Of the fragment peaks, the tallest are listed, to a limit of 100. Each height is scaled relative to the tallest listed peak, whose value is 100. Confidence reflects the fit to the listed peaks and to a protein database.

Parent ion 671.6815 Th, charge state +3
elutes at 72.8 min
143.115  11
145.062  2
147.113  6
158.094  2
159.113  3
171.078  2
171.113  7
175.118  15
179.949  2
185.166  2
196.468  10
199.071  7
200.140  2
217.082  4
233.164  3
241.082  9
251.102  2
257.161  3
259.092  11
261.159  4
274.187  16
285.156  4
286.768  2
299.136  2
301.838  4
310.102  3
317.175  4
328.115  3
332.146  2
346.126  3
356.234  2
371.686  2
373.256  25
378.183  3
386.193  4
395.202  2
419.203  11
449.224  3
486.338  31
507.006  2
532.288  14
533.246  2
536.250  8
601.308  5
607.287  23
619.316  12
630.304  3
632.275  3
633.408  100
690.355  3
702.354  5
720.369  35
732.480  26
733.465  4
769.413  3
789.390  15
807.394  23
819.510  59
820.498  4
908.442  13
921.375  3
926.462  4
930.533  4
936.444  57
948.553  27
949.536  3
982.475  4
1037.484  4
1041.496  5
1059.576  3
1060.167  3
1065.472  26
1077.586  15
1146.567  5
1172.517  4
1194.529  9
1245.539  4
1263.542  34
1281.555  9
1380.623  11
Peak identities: y5 (633.41), y7 (819.51), b8 (936.44), b6 (720.37), b11-18 (1263.54), y4 (486.34), y8 (948.55), y6 (732.48), b9 (1065.47), y3 (373.26), b7 (807.39), y2 (274.19), b7-18 (789.39), y9 (1077.59), y1 (175.12), b4 (532.29), a8 (908.44), b5 (619.32), int. EE (259.09), b3 (419.20), b12 (1380.62), b11 (1281.56), int. EE-18 (241.08), b10 (1194.53), int. SE-18 (199.07), b6-18 (702.35), b5-18 (601.31), int. FL (261.16), y8-18 (930.53), a9 (1037.48), int. SE (217.08), int. SEE (346.13), y9-18 (1059.58), y2-17 (257.16), int. SEE-18 (328.12), b11-18^2+ (632.28), int. FL-28 (233.16), y1-17 (158.09), b9^2+ (533.25), b7-18^2+ (395.20), y3-17 (356.23)
Interpretation: RFDLSTSEEESVFLVVR 99%
PTMs: none | Formula: C89H141N23O30 | Calculated monoisotopic mass: 2012.0215 Da | Error: +0.6 ppm | Protein: Eukaryotic translation initiation factor 3 subunit D (SMACR_00329, A0A8S9A703) | Location: 397-413 | Taxon: Sordaria macrospora
Likely interfering peptide: AVNINKEVYDFLASAC[+57.0215]AK (3+, m/z 671.67): y1 (147.11), b2 (171.11), b3 (285.16), y3 (378.18), y5 (536.25), y6 (607.29)

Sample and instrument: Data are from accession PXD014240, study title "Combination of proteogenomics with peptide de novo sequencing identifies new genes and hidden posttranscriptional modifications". Material from Sordaria macrospora was analysed. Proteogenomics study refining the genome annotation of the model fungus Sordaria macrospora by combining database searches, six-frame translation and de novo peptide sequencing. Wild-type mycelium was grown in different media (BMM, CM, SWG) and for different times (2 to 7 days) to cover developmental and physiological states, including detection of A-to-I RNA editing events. The enzyme used for digestion was trypsin.